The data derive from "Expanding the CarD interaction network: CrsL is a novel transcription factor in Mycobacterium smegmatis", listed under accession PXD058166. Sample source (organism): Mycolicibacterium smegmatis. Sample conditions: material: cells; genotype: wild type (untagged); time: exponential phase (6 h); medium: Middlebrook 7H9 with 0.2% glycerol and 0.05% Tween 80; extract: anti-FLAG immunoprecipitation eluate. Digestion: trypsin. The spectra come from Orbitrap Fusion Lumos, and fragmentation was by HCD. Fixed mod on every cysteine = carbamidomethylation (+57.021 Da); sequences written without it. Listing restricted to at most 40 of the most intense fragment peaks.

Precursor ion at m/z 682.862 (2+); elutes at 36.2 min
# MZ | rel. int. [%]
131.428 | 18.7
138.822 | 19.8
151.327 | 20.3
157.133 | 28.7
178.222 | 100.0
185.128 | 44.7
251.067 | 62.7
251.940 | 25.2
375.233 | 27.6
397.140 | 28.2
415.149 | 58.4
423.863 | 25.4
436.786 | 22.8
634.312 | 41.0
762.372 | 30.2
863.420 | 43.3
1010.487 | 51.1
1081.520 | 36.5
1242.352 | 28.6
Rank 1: ALVAFTQSGDTVR - very high, 99%
Molecular formula: C59H97N17O20
Cleavages seen: 7 of 12
Protein match: Pyruvate kinase (pyk, I7GAS3)
Protein's organism: Mycolicibacterium smegmatis
Measured neutral mass: 1363.709 Da
Residues whose order the peaks leave open: A1-L2, S8-D10, T11-R13
Fragment ions: 375.233 [y3] | 634.312 [y6] | 762.372 [y7] | 863.420 [y8] | 1010.487 [y9] | 1081.520 [y10] | 185.128 [b2] | 157.133 [a2]